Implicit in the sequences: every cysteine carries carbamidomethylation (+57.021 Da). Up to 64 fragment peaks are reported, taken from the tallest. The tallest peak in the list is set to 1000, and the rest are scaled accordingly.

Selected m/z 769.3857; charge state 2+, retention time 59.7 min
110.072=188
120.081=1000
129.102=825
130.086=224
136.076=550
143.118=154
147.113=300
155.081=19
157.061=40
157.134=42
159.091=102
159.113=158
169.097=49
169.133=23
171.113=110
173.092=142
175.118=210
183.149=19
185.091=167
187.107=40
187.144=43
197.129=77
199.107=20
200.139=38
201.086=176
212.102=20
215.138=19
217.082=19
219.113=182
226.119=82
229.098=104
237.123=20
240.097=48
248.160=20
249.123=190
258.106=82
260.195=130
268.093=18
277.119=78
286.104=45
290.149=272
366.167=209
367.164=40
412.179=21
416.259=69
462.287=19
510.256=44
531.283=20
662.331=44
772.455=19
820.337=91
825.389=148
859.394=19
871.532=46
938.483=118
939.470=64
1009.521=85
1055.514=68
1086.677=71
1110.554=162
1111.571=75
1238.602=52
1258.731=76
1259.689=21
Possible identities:
1. VAEGATALYMDQLR | 99%
PTMs: none | Elemental formula: C66H108N18O22S | Bond coverage: 10 of 13 | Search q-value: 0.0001 | Neutral mass: 1536.757 Da
Interpreted peaks: immonium Y (136.076), y1 (175.118), y9 (1110.554), a2 (143.118), y6 (825.389), y7 (938.483), b2 (171.113), y8 (1009.521), AEG internal (258.106), y3 (416.259), y11 (1238.602), AEG-H2O internal (240.097), y5 (662.331), y4 (531.283)

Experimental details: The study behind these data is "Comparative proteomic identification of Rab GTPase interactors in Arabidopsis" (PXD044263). Derived from Arabidopsis thaliana. Liquid-grown seedling roots treated with NAA; DTSSP crosslinking, microsome solubilisation in CHAPS, anti-GFP magnetic bead co-IP; short SDS-PAGE, in-gel trypsin digestion; C18 nanoLC 60 min gradient, Q Exactive HF, top-12 HCD. Conditions of this sample: strain: Col-0; material: roots; treatment: naphthyl acetic acid; dose: 5 µM; time: 3 days after treatment (17 days growth); medium: 0.3x Murashige and Skoog, 1% sucrose, liquid; extract: anti-GFP co-immunoprecipitation of crosslinked microsomes. Digestion: trypsin.